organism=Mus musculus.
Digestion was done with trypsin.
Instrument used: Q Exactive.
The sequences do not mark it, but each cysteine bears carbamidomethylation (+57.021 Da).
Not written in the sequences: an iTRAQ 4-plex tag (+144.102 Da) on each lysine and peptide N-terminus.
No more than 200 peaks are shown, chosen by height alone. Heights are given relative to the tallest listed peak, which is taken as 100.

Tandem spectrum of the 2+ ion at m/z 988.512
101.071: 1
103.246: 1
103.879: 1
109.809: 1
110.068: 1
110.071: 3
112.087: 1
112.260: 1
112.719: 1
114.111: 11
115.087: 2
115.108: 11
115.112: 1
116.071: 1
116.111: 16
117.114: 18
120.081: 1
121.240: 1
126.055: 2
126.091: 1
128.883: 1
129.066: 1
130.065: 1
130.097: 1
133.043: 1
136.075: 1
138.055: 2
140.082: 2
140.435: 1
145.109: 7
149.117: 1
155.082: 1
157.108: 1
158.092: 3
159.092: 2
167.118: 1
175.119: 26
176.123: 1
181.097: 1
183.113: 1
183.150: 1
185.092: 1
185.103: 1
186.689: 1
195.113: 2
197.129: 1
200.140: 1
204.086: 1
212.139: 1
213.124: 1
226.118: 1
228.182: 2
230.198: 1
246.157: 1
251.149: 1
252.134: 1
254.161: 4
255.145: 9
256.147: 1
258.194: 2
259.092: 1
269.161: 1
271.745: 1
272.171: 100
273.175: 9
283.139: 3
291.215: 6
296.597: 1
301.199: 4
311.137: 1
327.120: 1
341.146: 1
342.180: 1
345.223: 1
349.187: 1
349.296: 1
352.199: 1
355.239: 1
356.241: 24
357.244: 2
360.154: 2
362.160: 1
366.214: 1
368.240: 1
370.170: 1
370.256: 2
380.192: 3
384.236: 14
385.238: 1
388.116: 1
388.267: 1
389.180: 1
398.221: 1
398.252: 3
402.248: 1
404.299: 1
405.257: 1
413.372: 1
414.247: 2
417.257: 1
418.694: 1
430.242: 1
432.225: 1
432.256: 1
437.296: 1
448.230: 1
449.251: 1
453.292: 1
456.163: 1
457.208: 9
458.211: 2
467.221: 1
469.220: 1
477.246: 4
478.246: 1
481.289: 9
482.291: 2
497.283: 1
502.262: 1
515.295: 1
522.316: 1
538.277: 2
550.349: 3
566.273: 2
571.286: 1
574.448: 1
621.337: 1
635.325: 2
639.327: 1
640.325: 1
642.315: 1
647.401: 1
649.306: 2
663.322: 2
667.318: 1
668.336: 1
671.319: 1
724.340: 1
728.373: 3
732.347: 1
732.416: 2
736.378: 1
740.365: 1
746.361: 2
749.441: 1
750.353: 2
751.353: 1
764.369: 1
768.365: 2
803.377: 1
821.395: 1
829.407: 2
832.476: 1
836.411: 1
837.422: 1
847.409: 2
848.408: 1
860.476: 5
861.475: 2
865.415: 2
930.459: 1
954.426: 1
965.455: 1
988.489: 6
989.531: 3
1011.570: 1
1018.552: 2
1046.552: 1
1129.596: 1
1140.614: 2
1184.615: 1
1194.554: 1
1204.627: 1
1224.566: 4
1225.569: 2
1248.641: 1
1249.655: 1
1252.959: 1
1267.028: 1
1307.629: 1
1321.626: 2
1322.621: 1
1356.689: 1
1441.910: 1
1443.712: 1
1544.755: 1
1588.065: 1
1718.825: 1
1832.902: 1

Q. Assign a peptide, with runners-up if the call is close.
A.
1) LSSTSSEETQLFHIPR - very strong

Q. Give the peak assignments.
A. 101.071 (Q immonium), 110.071 (H immonium), 112.087 (R-NH3 immonium), 114.111 (reporter), 115.108 (reporter), 115.112 (reporter), 116.111 (reporter), 117.114 (reporter), 120.081 (F immonium), 145.109 (tag ion), 157.108 (y1-H2O), 158.092 (y1-NH3), 175.119 (y1), 176.123 (y1 iso1), 230.198 (a1), 251.149 (HI internal), 254.161 (y2-H2O), 255.145 (y2-NH3), 256.147 (y2-NH3 iso1), 258.194 (b1), 259.092 (EE internal), 272.171 (y2), 273.175 (y2 iso1), 345.223 (b2), 414.247 (b3-H2O), 432.256 (b3), 497.283 (y8-H2O++), 515.295 (b4-H2O), 522.316 (y4), 635.325 (y10++), 764.369 (y13-NH3++), 836.411 (b7), 965.455 (b8), 1011.570 (y8), 1140.614 (y9), 1194.554 (b10), 1307.629 (b11), 1356.689 (y11), 1443.712 (y12), 1544.755 (y13), 1718.825 (y15)

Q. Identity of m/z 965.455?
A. That's b8 at m/z 965.455, in other words the first 8 residues (LSSTSSEE), charge 1+.